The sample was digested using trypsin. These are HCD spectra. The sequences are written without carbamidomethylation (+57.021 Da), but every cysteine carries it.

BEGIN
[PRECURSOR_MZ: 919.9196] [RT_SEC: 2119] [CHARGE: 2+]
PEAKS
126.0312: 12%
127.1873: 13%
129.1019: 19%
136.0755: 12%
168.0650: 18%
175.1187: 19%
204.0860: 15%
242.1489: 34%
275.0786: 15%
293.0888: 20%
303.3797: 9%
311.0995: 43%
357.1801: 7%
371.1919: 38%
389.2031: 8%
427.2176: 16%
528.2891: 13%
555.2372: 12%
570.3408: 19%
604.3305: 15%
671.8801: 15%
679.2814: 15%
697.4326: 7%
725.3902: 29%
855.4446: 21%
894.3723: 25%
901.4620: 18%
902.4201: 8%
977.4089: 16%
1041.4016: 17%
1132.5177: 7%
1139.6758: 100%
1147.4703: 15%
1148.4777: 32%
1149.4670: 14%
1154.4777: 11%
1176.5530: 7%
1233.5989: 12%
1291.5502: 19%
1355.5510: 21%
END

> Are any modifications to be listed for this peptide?
Modified: yes (oxidation on M8 and oxidation on M14).

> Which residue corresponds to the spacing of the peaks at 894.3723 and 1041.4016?
The spacing of 147.0293 matches methionine (M) with oxidation, whose residue mass is 147.0354.

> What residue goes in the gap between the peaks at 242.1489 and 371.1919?
Peak-to-peak difference 129.0430; matches glutamate (E), residue mass 129.0426.

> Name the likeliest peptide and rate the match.
LQEISNLM(+15.99)SQGGNM(+15.99)ER
Certainty: near certain

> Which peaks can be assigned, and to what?
175.1187: y1, 242.1489: b2, 371.1919: b3, 679.2814: y6, 894.3723: y8, 977.4089: y9-CH4SO, 1041.4016: y9, 1154.4777: y10, 1355.5510: y12